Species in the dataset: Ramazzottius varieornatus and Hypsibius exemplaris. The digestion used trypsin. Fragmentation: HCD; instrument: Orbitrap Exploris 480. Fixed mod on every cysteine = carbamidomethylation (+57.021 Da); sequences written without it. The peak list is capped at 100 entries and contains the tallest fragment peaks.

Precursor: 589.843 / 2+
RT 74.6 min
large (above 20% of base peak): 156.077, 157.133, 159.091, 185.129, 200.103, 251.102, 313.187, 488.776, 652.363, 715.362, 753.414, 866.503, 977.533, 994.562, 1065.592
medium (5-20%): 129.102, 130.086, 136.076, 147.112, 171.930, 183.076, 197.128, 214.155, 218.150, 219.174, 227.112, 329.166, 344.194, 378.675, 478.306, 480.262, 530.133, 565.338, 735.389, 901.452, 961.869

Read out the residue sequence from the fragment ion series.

The neutral mass calculated from the precursor m/z 589.843 and charge 2+ is 1177.671 Da.

Take water plus a proton (19.018) as the start and read the y series from the C-terminus:
y1 147.112: +128.094 = K
y2 218.150: +71.038 = A
y4 478.306: +260.156 = possibly F + L/I
y5 565.338: +87.032 = S
y6 652.363: +87.025 = S
y7 753.414: +101.051 = T
y8 866.503: +113.089 = L/I
y9 994.562: +128.059 = Q
y10 1065.592: +71.030 = A
Delta (MH+ - last y): 113.09 = L/I

Here is the b series, read from the N-terminus and starting from a proton (1.007):
b2 185.129: +184.122 = possibly A + L/I
b3 313.187: +128.058 = Q

Sequence with mass gaps: LAQLTSS{260.156}AK. Leu and Ile weigh the same, so both are written L.

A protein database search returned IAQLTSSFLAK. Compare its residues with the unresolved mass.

260.156: FL, 260.152 by calculation
Total: 1177.671 Da calculated, 1177.671 Da from the precursor.

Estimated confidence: 0.99
Fragment annotation: 129.102: y1-H2O, 130.086: y1-NH3, 147.112: y1, 157.133: a2, 185.129: b2, 200.103: AQ internal, 218.150: y2, 313.187: b3, 478.306: y4, 488.776: y9-H2O++, 565.338: y5, 652.363: y6, 735.389: y7-H2O, 753.414: y7, 866.503: y8, 977.533: y9-NH3, 994.562: y9, 1065.592: y10